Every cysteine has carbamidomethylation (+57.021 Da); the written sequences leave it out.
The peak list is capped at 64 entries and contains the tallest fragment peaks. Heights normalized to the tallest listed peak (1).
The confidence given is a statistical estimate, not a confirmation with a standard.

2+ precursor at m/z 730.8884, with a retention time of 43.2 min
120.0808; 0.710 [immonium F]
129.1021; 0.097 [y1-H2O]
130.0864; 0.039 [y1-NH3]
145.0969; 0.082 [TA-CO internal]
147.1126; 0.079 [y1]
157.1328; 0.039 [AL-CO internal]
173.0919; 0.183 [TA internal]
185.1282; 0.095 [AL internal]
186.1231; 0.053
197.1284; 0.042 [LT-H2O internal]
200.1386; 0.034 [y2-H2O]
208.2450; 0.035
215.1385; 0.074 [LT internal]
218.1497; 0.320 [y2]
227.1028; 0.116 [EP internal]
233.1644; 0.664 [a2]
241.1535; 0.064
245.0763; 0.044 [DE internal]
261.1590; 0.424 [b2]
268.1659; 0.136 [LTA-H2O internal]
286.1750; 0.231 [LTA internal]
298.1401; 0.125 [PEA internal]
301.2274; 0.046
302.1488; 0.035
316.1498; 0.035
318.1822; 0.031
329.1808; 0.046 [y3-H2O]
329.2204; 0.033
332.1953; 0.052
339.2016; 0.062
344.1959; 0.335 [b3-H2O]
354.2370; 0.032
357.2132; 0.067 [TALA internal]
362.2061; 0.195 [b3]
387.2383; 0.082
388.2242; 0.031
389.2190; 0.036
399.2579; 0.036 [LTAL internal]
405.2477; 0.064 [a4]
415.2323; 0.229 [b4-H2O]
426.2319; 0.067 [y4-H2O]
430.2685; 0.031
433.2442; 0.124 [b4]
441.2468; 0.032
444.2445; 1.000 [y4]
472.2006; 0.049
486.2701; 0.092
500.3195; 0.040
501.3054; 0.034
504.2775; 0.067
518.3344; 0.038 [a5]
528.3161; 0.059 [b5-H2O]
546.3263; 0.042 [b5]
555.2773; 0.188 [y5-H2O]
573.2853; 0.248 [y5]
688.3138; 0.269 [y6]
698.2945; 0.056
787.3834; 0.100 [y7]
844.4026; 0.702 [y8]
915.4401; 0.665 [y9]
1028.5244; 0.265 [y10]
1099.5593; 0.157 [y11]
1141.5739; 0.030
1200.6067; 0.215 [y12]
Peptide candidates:
* FLTALAGVDEPEAK - 99%
Mods: none; Error: +4.4 ppm; Share of listed intensity explained: 89%; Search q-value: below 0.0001; Observed mass: 1459.762 Da

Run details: Protein digestion was performed with trypsin. Spectra were acquired by HCD fragmentation; the instrument was Q Exactive.